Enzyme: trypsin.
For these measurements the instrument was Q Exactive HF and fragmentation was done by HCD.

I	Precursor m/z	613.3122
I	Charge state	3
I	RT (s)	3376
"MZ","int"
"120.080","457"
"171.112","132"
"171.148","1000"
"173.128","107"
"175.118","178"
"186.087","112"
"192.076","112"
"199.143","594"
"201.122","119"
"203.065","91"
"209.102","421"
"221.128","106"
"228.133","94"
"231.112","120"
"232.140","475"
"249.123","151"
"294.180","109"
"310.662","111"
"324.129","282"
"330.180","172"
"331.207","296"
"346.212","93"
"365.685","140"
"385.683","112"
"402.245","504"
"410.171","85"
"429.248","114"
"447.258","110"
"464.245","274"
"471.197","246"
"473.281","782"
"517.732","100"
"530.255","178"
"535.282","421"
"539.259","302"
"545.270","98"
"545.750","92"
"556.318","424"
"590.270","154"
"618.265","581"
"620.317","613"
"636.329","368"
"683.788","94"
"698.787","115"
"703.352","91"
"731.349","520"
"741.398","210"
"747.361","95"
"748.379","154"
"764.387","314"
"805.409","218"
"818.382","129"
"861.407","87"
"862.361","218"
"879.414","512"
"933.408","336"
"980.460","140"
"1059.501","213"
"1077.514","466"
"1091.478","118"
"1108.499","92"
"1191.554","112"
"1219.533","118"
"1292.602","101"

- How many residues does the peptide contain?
  Residues: 17.

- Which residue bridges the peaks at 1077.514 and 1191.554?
  The gap is 114.040, which matches asparagine (N), residue mass 114.043.

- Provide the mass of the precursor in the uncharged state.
  1836.915 Da = 3 × (m/z − 1.00728).

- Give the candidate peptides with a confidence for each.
  1) VVFTVTNPTDQTATTSR: high, 99%

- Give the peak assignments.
  a2 171.148; b2 199.143; y8 879.414; y10 1077.514; Imm-F 120.080; y5 535.282; y6 636.329; y7 764.387; y10 2+ 539.259; y4 464.245; y10-H2O 1059.501; y1 175.118; y10-H2O 2+ 530.255; y9 980.460; b4-H2O 429.248; y11 1191.554; b4 447.258; y12 1292.602; y7-NH3 747.361; b3 346.212; y8-H2O 861.407
Another precursor seems to contribute: AHDFFLSDTGQM[+15.9949]AAVGR/3 at m/z 613.62, with b2 209.102; y2 232.140; b3 324.129; y3 331.207; y4 402.245; b4 471.197; y5 473.281; b5 618.265; y6 620.317; b6 731.349; y7 748.379; b7 818.382; b8 933.408; b10 1091.478; y11 1108.499; b11 1219.533